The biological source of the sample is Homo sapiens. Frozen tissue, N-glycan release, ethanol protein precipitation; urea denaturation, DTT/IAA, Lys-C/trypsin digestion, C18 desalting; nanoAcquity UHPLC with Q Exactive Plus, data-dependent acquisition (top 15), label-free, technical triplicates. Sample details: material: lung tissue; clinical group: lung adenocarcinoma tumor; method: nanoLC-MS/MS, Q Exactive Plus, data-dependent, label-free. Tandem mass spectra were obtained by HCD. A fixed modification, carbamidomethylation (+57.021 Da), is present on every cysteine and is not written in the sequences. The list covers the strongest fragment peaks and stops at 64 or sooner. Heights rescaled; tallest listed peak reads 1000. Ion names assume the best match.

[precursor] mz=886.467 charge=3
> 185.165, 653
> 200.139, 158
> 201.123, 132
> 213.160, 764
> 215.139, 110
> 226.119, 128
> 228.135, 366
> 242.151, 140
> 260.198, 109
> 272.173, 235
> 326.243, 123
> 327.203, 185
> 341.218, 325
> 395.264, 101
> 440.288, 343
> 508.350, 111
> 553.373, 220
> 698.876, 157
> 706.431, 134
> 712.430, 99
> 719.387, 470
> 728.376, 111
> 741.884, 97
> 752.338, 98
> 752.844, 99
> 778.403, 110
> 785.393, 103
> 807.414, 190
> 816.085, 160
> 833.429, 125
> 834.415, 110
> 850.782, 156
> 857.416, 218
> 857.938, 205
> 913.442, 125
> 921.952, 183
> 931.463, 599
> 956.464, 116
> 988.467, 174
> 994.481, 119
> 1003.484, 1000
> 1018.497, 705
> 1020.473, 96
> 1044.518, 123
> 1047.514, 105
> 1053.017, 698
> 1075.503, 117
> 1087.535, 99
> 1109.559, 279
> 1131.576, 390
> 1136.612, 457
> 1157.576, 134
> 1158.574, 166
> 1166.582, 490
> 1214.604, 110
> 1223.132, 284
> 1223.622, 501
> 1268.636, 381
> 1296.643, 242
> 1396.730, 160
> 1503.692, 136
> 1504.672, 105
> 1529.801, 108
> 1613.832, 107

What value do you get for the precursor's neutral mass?
Subtract 1.00728 from the m/z and multiply the result by 3: 2656.379 Da.

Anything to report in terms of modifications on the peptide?
None.

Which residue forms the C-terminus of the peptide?
Arginine (R)

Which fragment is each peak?
272.173 [y2] | 719.387 [y6] | 834.415 [y7] | 931.463 [y8] | 1018.497 [y9] | 1131.576 [y10] | 1268.636 [y11] | 1396.730 [y12] | 698.876 [y12^2] | 921.952 [y16^2] | 1003.484 [y17^2] | 1053.017 [y18^2] | 1109.559 [y19^2] | 1166.582 [y20^2] | 1223.132 [y21^2] | 213.160 [b2] | 326.243 [b3] | 440.288 [b4] | 553.373 [b5] | 913.442 [y8-18] | 994.481 [y17-18^2] | 1044.518 [y18-17^2] | 1157.576 [y20-18^2] | 1214.604 [y21-17^2] | 185.165 [a2] | 200.139 [internal-LN-28] | 201.123 [internal-LS] | 228.135 [internal-LN] | 327.203 [internal-NLV] | 341.218 [internal-LLN]

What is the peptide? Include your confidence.
VLLNLVYETTDKHLSPDGQYVPR [99%]

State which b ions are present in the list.
b2, b3, b4 and b5.

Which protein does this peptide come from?
Anterior gradient protein 2 homolog (AGR2, O95994), residues 105 to 127.

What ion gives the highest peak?
The ion observed at m/z 1003.484 is y17^2. It represents the last 17 residues (YETTDKHLSPDGQYVPR), charge 2+.

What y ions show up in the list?
y2, y6, y7, y8, y9, y10, y11, y12, y16, y17, y18, y19, y20 and y21.